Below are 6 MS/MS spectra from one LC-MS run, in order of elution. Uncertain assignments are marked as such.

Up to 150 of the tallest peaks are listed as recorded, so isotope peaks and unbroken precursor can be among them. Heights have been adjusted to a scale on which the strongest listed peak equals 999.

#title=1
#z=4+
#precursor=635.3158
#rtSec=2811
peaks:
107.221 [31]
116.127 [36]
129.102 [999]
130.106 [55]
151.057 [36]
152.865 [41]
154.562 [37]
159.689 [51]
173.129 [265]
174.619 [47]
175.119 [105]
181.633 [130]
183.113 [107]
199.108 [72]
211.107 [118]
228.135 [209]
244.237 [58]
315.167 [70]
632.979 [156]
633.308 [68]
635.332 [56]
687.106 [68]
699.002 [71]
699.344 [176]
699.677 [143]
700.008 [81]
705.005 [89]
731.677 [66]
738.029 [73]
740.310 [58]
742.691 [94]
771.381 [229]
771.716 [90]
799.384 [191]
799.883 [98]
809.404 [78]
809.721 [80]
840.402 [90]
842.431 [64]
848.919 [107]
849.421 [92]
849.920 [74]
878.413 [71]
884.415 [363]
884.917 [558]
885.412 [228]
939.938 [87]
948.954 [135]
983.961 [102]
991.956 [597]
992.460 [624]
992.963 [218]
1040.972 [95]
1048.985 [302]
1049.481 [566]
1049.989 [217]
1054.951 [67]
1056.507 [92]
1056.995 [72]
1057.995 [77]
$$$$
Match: unassigned
Neutral mass: 2537.234 Da

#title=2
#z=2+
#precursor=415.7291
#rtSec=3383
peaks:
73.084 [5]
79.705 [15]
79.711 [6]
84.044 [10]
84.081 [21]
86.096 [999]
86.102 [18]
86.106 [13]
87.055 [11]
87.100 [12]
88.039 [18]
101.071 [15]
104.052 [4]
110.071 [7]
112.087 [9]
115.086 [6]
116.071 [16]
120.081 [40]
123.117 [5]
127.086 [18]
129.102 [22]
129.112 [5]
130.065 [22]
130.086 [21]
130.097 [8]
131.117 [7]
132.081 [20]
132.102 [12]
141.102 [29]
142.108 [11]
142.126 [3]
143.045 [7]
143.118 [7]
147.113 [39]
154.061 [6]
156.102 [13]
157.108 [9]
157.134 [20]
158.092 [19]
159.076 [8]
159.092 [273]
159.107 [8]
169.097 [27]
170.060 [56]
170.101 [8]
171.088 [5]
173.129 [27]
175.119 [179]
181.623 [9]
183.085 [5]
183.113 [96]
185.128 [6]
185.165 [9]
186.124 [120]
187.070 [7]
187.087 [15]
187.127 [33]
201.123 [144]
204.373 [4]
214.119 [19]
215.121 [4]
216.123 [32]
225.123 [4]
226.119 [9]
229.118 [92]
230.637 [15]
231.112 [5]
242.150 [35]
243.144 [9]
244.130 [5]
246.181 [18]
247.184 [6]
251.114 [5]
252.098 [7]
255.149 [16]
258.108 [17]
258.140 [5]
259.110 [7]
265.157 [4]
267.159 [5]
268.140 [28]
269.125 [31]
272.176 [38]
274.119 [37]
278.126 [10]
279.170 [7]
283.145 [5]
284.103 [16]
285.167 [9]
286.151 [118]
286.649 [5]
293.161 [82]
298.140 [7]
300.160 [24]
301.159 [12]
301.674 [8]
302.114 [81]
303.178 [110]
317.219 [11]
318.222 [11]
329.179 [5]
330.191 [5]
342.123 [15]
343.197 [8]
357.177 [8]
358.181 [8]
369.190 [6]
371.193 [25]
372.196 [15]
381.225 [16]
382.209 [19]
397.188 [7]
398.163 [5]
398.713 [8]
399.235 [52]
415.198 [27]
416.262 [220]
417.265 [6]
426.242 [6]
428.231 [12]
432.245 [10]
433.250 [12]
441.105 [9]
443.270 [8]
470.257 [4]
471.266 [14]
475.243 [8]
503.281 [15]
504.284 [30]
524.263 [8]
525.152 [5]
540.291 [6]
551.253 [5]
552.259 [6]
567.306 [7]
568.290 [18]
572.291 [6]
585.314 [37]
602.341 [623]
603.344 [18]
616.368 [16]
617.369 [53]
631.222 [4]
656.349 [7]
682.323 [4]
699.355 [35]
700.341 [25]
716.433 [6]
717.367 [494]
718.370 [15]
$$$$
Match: no reliable match
Neutral mass: 829.444 Da

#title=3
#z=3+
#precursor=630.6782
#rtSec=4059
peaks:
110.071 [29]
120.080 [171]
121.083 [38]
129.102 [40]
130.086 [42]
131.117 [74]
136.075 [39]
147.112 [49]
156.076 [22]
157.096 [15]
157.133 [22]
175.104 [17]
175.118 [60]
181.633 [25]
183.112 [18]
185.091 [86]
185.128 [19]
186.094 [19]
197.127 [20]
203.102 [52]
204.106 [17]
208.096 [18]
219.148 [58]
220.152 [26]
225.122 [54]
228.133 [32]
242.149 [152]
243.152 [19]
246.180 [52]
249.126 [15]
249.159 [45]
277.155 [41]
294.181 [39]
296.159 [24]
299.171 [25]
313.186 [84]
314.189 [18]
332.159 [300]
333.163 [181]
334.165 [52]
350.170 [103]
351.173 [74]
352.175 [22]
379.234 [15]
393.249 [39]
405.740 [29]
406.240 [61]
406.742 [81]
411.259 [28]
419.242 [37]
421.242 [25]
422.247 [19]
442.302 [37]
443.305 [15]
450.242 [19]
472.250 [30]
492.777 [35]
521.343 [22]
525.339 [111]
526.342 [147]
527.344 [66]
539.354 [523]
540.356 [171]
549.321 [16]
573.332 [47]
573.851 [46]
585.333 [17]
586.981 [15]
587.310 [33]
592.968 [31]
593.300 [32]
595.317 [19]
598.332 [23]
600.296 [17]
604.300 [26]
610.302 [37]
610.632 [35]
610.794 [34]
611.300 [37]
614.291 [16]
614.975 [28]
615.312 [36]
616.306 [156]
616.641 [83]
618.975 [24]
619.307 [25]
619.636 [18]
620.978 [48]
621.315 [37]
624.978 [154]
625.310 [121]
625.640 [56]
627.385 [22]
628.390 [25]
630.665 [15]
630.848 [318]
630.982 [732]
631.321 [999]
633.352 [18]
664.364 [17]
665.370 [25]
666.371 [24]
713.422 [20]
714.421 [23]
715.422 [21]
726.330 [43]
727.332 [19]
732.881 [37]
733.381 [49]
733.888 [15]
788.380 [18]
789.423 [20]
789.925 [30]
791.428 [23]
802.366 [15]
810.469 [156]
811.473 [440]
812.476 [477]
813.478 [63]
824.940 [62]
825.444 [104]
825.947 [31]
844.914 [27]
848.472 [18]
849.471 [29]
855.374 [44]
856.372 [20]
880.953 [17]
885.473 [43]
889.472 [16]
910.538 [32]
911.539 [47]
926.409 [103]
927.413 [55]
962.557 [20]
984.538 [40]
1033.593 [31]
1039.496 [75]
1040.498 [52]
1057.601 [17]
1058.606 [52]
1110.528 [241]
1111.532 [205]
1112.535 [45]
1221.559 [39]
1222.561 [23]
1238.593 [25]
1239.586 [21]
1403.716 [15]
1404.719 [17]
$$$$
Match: IQALAEGRPWNDPPVVK
P(correct): 0.90
Chemical formula: C86H136N24O24; Neutral mass: 1889.013 Da
Explained peaks:
* 129.102 = y1-H2O
* 130.086 = y1-NH3
* 147.112 = y1
* 225.122 = b2-NH3
* 242.149 = b2
* 243.152 = b2 M+1
* 246.180 = y2
* 296.159 = b3-NH3
* 313.186 = b3
* 314.189 = b3 M+1
* 442.302 = y4
* 443.305 = y4 M+1
* 539.354 = y5
* 540.356 = y5 M+1
* 732.881 = y13^2+
* 733.381 = y13^2+ M+1
* 733.888 = y13^2+ M+2
* 789.423 = y14^2+
* 789.925 = y14^2+ M+1
* 824.940 = y15^2+
* 825.444 = y15^2+ M+1
* 825.947 = y15^2+ M+2
Looks chimeric with: TTFVPSTPPALK [z=2] - b2 203.102, b3 350.170, y5 525.339, y7 713.422, y8 810.469

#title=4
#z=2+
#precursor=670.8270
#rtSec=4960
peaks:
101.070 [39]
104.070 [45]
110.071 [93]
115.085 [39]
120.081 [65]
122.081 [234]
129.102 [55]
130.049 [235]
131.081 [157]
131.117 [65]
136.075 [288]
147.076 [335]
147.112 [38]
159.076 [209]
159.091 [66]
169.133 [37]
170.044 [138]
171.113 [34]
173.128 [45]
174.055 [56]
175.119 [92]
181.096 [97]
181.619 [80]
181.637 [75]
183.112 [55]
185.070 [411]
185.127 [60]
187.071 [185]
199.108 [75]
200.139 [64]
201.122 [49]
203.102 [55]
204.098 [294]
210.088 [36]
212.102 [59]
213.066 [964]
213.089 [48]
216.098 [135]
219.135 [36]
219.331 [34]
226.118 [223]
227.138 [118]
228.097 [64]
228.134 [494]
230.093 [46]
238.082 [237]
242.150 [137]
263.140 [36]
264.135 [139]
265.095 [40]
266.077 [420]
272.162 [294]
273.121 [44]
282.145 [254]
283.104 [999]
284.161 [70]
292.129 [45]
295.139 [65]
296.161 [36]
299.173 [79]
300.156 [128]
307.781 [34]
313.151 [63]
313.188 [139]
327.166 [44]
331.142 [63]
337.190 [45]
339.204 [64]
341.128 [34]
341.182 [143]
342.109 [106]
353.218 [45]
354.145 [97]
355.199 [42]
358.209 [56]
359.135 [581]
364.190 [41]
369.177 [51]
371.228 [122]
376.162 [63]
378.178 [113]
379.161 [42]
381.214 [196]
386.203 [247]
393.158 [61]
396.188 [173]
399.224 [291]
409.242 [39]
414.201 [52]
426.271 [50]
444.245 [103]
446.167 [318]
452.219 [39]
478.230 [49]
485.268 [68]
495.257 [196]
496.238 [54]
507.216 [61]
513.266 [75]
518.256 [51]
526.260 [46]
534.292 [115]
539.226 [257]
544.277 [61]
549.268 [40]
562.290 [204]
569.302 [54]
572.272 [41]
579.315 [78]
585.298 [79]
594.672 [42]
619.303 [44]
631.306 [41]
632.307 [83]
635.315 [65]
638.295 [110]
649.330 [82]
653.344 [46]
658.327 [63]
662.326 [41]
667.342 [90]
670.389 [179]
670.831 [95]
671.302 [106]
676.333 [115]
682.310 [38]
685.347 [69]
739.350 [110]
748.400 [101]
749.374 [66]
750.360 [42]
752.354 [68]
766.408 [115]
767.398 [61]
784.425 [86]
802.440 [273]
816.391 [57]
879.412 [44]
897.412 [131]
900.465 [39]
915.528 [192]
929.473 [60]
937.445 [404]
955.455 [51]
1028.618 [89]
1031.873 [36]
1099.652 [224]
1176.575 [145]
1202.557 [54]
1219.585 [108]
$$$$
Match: unassigned
Neutral mass: 1339.639 Da

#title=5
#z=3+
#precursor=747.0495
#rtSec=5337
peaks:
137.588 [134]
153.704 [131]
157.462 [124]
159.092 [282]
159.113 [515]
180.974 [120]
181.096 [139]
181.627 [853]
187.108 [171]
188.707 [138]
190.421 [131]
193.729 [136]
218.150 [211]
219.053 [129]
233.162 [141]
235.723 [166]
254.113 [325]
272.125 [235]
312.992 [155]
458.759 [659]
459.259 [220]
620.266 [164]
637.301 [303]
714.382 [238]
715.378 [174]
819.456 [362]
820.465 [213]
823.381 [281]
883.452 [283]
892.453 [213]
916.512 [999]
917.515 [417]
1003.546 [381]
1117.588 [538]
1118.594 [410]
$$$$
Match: SVPSSPGPNWLNSPGSSSGLIAK
P(correct): 0.90
Chemical formula: C98H155N27O33; Neutral mass: 2238.127 Da
Explained peaks:
* 159.092 = imm(W)
* 159.113 = a2
* 187.108 = b2
* 218.150 = y2
* 254.113 = internal PSS-H2O
* 272.125 = internal PSS
* 458.759 = y10^2+
* 459.259 = y10^2+ M+1
* 819.456 = y9
* 820.465 = y9 M+1
* 916.512 = y10
* 917.515 = y10 M+1
* 1003.546 = y11
* 1117.588 = y12
* 1118.594 = y12 M+1

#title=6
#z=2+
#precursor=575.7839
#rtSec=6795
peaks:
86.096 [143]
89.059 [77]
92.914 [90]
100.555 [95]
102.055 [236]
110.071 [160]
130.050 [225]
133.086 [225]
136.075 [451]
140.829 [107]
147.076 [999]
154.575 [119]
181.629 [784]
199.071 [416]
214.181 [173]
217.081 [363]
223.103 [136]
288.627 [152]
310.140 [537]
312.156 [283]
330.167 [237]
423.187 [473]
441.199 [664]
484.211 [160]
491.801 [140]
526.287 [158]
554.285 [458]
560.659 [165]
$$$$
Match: not identified
Neutral mass: 1149.553 Da

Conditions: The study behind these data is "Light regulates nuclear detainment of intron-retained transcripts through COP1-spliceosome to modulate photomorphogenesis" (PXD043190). Sample: Arabidopsis thaliana. The sample: genotype: DCS3 overexpression (HA tag); treatment: immunoprecipitation bait DCS3 (HA tag). Proteins were proteolysed with trypsin. Run on Orbitrap Fusion, fragmented with HCD.